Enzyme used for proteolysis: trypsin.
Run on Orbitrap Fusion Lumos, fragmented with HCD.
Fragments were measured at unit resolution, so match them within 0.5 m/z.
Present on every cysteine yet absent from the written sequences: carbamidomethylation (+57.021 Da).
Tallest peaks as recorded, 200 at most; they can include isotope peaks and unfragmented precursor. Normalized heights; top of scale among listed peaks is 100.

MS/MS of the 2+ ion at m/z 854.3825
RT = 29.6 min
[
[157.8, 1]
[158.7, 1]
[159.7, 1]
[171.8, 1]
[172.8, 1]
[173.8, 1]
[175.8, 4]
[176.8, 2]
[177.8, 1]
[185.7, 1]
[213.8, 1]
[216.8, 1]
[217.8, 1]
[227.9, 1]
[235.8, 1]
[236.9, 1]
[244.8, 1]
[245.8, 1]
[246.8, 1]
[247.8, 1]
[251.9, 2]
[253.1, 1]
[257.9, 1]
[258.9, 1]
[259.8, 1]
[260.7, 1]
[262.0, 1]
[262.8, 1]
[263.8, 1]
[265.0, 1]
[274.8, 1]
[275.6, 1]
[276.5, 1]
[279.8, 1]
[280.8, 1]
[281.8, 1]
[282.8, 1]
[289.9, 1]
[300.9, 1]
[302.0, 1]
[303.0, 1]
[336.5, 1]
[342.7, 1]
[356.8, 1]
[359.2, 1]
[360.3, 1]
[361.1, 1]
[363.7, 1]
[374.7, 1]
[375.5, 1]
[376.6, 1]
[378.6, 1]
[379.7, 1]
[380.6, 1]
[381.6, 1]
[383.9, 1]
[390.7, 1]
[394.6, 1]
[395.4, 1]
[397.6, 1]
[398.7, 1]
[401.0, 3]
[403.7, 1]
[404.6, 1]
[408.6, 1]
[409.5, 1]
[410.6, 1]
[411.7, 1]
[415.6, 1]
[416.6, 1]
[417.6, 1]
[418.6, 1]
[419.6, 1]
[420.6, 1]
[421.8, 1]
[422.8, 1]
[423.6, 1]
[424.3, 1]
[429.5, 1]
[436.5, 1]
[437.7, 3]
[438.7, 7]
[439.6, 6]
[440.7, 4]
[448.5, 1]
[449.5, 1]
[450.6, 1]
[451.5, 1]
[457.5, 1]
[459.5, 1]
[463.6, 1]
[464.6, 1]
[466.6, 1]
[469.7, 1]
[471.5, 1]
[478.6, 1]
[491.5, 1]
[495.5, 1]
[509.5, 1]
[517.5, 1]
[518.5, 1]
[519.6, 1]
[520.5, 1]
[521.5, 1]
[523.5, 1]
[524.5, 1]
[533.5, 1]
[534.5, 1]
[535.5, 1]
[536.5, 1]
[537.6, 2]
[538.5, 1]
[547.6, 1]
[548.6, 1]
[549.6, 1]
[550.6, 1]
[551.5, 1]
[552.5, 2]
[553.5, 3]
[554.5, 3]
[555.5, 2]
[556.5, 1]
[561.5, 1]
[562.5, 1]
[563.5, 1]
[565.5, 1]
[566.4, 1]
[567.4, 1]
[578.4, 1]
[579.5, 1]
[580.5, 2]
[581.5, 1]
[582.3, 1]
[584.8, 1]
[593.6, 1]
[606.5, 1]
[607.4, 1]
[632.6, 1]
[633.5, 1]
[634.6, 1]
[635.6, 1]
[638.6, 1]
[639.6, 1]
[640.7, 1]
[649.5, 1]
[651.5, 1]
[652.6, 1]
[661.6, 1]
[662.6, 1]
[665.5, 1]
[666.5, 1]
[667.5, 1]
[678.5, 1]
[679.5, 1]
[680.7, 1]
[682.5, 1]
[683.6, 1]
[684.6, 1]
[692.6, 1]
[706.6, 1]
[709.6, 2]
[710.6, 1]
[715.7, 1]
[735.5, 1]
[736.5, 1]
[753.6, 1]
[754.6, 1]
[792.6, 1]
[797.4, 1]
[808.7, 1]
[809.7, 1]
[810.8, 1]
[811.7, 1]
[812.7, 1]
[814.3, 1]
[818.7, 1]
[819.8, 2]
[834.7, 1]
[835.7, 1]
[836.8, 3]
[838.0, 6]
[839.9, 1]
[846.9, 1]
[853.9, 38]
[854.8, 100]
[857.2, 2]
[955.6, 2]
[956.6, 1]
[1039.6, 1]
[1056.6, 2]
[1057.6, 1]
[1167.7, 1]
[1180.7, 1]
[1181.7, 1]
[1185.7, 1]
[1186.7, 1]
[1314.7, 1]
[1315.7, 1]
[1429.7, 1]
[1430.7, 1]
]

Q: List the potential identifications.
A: DYDEETVFATHPQR (0.95)

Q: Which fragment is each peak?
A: 1056.6 (y9), 955.6 (y8), 537.6 (y4), 709.6 (y6), 1185.7 (y10), 638.6 (y5), 1057.6 (y9 isotope), 956.6 (y8 isotope), 538.5 (y4 isotope), 735.5 (b6-H2O), 710.6 (y6 isotope), 1429.7 (y12), 1186.7 (y10 isotope), 523.5 (b4), 1314.7 (y11), 639.6 (y5 isotope), 1430.7 (y12 isotope), 1315.7 (y11 isotope), 736.5 (b6-H2O isotope), 524.5 (b4 isotope)

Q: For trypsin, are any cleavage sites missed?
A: Zero.

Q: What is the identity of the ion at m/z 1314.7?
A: m/z 1314.7 is identified as y11, representing the last 11 residues (EETVFATHPQR), charge 1+.

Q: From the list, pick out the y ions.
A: y4, y5, y6, y8, y9, y10, y11 and y12.